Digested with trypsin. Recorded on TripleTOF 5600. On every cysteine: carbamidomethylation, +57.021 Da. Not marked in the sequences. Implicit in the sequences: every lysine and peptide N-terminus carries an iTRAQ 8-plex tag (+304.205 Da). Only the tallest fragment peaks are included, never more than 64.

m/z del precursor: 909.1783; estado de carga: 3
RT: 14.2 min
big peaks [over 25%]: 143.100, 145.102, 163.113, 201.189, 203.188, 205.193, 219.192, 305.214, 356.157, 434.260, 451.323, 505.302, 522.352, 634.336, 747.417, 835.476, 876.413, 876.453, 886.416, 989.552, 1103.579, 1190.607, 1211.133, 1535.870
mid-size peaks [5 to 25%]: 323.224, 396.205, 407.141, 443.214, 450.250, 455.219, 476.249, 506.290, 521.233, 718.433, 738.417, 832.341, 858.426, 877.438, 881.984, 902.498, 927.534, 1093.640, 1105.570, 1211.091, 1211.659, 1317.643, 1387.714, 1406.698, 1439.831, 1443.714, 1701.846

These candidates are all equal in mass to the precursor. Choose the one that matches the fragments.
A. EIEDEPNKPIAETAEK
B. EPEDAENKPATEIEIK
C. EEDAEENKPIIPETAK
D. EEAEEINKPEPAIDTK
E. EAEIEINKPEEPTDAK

Answer: E (EAEIEINKPEEPTDAK). Compare the matched b and y ions: 2 for A, 2 for B, 3 for C, 3 for D and 13 for E.

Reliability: confident, 99%
Peak identities:
mz,ion
634.336,b3
522.352,y2
1190.607,y8
835.476,y5
434.260,b1
747.417,b4
989.552,b6
876.453,b5
1103.579,b7
451.323,y1
1535.870,b8
505.302,b2
443.214,int. AEIE
738.417,y4